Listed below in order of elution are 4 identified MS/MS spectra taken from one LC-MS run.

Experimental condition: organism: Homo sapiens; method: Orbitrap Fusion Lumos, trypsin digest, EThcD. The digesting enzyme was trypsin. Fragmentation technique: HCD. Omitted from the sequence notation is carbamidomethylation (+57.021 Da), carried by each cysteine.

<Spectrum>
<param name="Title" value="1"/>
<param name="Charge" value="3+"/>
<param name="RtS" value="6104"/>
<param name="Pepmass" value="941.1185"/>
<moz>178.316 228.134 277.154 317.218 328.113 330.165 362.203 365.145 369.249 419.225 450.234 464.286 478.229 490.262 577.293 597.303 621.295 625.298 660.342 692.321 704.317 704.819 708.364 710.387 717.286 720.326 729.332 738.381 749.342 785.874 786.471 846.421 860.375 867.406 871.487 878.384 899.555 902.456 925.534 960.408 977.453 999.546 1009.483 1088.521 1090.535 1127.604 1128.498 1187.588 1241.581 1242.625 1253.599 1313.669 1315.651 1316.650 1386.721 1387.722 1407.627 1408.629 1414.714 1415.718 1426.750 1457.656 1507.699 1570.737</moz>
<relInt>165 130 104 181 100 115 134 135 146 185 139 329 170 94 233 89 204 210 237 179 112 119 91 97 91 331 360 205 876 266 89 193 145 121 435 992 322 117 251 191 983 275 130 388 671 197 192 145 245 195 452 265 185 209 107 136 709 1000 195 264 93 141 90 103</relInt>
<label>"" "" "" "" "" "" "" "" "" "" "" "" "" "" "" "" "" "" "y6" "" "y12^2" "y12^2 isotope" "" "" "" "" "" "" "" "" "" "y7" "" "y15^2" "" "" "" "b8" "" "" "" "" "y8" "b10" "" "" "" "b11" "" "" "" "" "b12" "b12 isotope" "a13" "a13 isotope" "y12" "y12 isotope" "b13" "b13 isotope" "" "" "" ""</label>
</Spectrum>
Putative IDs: {"SRIETDSLGEVQVPDDAYWGAQTQR": "90%"}
Molecular formula: C120H185N35O44
Calculated mass: 2820.3315 Da
Mass error: +0.8 ppm
Intensity explained: 27%
Cleavages seen: 8 of 24
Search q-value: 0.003
Residues whose order the peaks leave open: S1-L8, G9-E10, P14-A17, G20-R25
Another precursor seems to contribute: VLAATLADGAGAPGEIIGASK/2 at m/z 941.52, with 362.203 -> y4; 871.487 -> y9; 999.546 -> y11; 1127.604 -> y13; 1242.625 -> y14; 1313.669 -> y15; 1426.750 -> y16

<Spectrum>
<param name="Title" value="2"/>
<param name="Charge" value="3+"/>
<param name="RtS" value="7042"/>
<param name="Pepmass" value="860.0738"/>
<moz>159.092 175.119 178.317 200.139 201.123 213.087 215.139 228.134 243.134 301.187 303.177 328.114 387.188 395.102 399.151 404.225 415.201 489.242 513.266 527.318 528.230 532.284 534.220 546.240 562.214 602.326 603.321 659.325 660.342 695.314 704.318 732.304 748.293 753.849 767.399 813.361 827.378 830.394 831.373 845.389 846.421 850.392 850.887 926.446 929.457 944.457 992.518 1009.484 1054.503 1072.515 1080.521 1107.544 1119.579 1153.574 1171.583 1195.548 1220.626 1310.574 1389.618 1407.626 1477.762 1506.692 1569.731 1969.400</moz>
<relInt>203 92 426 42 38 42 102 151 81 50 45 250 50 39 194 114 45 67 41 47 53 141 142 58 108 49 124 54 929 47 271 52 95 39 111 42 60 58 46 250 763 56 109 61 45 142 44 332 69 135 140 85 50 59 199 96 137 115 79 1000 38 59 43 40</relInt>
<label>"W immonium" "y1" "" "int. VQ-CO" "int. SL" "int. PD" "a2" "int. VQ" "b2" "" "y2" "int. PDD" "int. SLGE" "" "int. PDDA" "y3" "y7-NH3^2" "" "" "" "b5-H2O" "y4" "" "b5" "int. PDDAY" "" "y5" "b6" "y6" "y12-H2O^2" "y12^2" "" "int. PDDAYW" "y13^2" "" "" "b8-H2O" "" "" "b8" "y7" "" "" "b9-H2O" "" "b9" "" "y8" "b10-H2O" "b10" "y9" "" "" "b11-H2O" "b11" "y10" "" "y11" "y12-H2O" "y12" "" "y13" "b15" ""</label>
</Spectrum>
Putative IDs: {"IETDSLGEVQVPDDAYWGAQTQR": "99%"}
Molecular formula: C111H168N30O41
Calculated mass: 2577.1983 Da
Mass error: +0.5 ppm
Intensity explained: 80%
Cleavages seen: 18 of 22
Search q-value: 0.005
Residues whose order the peaks leave open: I1-E2, T3-S5, G7-E8

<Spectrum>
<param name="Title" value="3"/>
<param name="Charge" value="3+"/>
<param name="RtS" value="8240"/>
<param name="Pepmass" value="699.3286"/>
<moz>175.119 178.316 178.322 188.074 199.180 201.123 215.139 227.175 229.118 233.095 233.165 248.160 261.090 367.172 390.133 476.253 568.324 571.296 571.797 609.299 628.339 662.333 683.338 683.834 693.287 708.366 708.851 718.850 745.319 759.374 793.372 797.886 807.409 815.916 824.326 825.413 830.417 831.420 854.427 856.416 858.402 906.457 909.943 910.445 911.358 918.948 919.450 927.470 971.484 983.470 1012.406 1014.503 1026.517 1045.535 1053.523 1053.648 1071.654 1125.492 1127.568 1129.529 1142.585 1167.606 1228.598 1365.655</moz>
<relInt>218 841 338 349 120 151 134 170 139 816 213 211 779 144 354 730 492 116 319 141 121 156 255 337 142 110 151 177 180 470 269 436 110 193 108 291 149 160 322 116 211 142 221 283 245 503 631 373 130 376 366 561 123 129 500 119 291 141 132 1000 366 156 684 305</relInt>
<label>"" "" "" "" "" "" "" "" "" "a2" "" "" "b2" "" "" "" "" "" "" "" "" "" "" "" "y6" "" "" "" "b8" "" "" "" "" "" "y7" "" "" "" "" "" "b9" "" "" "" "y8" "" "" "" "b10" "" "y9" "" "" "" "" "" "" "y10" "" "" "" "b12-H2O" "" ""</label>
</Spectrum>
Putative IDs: {"MEGLGAGEILLTSMDQDGMK": "90%"}
Molecular formula: C86H146N22O32S3
Calculated mass: 2094.9636 Da
Mass error: +0.2 ppm
Intensity explained: 17%
Cleavages seen: 8 of 19
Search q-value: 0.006
Residues whose order the peaks leave open: M1-E2, G3-E8, D15-K20
Another precursor seems to contribute: MEELSAAHVDSPFDFVFR/3 at m/z 699.66, with 175.119 -> y1; 390.133 -> b3; 568.324 -> y4; 830.417 -> y6; 927.470 -> y7; 1014.503 -> y8; 1129.529 -> y9; 1228.598 -> y10; 1365.655 -> y11

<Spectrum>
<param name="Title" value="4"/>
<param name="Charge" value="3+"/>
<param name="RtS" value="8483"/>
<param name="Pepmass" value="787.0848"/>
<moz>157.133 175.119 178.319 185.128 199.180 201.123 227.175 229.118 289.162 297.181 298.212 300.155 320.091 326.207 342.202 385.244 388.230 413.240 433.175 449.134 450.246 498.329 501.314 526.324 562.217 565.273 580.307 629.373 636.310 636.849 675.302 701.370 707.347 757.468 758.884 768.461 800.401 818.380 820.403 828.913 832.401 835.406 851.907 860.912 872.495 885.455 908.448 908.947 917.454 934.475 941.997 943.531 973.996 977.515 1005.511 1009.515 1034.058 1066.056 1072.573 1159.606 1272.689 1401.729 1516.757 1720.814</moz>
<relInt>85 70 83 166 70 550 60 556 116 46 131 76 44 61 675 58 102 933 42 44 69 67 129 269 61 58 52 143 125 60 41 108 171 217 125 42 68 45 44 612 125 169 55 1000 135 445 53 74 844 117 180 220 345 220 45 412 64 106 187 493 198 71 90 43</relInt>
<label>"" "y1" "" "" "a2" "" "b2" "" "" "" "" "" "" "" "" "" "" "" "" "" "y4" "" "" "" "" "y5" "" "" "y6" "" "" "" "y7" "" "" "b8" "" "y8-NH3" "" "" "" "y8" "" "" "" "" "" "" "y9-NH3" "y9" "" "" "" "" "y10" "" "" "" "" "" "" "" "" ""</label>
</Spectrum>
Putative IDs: {"ILGAVNTVLAGDETAVQAADAFGR": "90%"}
Molecular formula: C102H167N29O35
Calculated mass: 2358.2179 Da
Mass error: +6.2 ppm
Intensity explained: 15%
Cleavages seen: 10 of 23
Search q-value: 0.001
Residues whose order the peaks leave open: G3-V8, L9-T14, A21-G23
Another precursor seems to contribute: DIIAILGM[+15.9949]DELSEADKQLVNR/3 at m/z 787.08, with 229.118 -> b2; 289.162 -> y2; 342.202 -> b3; 388.230 -> y3; 413.240 -> b4; 501.314 -> y4; 526.324 -> b5; 629.373 -> y5; 757.468 -> y6; 872.495 -> y7; 943.531 -> y8; 1072.573 -> y9; 1159.606 -> y10; 1272.689 -> y11; 1401.729 -> y12; 1516.757 -> y13; 1720.814 -> y15